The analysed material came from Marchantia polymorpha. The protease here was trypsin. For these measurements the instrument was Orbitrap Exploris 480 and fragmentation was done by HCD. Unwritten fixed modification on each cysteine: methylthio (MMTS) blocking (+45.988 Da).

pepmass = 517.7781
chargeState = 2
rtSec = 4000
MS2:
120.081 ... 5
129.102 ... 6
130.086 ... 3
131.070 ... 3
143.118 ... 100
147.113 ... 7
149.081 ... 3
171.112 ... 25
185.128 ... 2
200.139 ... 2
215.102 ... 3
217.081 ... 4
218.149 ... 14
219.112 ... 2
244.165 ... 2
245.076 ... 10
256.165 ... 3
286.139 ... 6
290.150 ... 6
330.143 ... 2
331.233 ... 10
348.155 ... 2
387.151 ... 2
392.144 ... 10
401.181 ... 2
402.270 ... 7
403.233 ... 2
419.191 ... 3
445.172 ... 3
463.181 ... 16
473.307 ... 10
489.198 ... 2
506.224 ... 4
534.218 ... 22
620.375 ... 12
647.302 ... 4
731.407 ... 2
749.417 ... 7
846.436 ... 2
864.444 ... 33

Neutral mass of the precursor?
1033.542 Da, where the mass equals 2 times (m/z − 1.00728).

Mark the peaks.
147.11: y1, 218.15: y2, 331.23: y3, 402.27: y4, 473.31: y5, 620.38: y6, 749.42: y7, 864.44: y8, 171.11: b2, 286.14: b3, 129.10: y1-H2O, 130.09: y1-NH3, 200.14: y2-H2O, 731.41: y7-H2O, 846.44: y8-H2O, 143.12: a2, 185.13: internal-AI, 215.10: internal-VD, 217.08: internal-DE-CO, 219.11: internal-FA, 245.08: internal-DE, 256.17: internal-AAI, 290.15: internal-FAA, 330.14: internal-EFA-H2O, 348.16: internal-EFA, 392.14: internal-DEF, 403.23: internal-FAAI, 419.19: internal-EFAA, 463.18: internal-DEFA, 120.08: immonium F

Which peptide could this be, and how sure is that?
AVDEFAAIAK (99%)

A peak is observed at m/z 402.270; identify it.
The peak at m/z 402.270 comes from y4, that is, the last 4 residues (AIAK), charge 1+.